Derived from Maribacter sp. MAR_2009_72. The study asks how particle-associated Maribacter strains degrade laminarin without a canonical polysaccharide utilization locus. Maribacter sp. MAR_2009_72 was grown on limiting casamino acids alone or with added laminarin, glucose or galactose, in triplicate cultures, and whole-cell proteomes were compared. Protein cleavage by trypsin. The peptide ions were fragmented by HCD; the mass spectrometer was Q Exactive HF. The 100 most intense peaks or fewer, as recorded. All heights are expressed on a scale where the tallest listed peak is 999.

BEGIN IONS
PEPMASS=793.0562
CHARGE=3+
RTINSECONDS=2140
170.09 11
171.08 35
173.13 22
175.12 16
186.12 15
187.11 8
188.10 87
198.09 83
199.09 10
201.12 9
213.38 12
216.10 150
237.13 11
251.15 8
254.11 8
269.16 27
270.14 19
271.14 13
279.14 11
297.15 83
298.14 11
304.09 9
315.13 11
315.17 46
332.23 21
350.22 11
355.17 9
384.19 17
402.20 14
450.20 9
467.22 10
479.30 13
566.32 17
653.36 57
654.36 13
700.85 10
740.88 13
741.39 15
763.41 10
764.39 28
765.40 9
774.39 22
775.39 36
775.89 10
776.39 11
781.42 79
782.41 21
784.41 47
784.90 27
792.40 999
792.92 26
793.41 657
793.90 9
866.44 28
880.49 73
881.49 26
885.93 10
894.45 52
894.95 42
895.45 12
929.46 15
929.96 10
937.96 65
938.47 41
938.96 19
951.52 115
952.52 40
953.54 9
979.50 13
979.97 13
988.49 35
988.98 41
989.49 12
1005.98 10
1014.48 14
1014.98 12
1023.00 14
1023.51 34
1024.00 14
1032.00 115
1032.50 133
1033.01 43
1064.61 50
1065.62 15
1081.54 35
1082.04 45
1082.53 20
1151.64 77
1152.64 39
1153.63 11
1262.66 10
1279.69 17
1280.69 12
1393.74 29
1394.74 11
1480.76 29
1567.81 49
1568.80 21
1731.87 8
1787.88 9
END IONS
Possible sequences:
* NTVSTSGYSSNQSLAVQSSFGKK, confident
Molecular formula: C100H161N29O38
Calculated monoisotopic mass: 2376.1557 Da
Bonds covered: 18 of 22
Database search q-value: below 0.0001
Measured neutral mass: 2376.147 Da
Order not shown by the fragments: N1-T2, G7-Y8, G21-K23
Assignments: 173.13 int. TV-CO; 186.12 int. GK; 187.11 int. VS; 188.10 a_2; 198.09 b_2-H2O; 199.09 b_2-H2O isotope; 201.12 int. TV; 216.10 b_2; 297.15 b_3-H2O; 298.14 b_3-NH3; 315.17 b_3; 332.23 y_3; 384.19 b_4-H2O; 402.20 b_4; 479.30 y_4; 566.32 y_5; 653.36 y_6; 654.36 y_6 isotope; 740.88 y_14 2+; 741.39 y_14 2+ isotope; 763.41 y_7-H2O; 764.39 y_7-NH3; 765.40 y_7-NH3 isotope; 775.39 y_15-H2O 2+; 775.89 y_15-H2O 2+ isotope; 776.39 y_15-H2O 2+ 2nd isotope; 781.42 y_7; 784.41 y_15 2+; 784.90 y_15 2+ isotope; 880.49 y_8; 881.49 y_8 isotope; 885.93 y_17-NH3 2+; 894.45 y_17 2+; 894.95 y_17 2+ isotope; 895.45 y_17 2+ 2nd isotope; 929.46 y_18-NH3 2+; 929.96 y_18-NH3 2+ isotope; 937.96 y_18 2+; 951.52 y_9; 952.52 y_9 isotope; 979.50 y_19-H2O 2+; 979.97 y_19-NH3 2+; 988.49 y_19 2+; 1023.00 y_20-H2O 2+; 1023.51 y_20-H2O 2+ isotope; 1032.00 y_20 2+; 1032.50 y_20 2+ isotope; 1033.01 y_20 2+ 2nd isotope; 1064.61 y_10; 1065.62 y_10 isotope; 1081.54 y_21 2+; 1082.04 y_21 2+ isotope; 1082.53 y_21 2+ 2nd isotope; 1151.64 y_11; 1262.66 y_12-NH3; 1279.69 y_12; 1280.69 y_12 isotope; 1393.74 y_13; 1394.74 y_13 isotope; 1480.76 y_14; 1567.81 y_15; 1568.80 y_15 isotope; 1787.88 y_17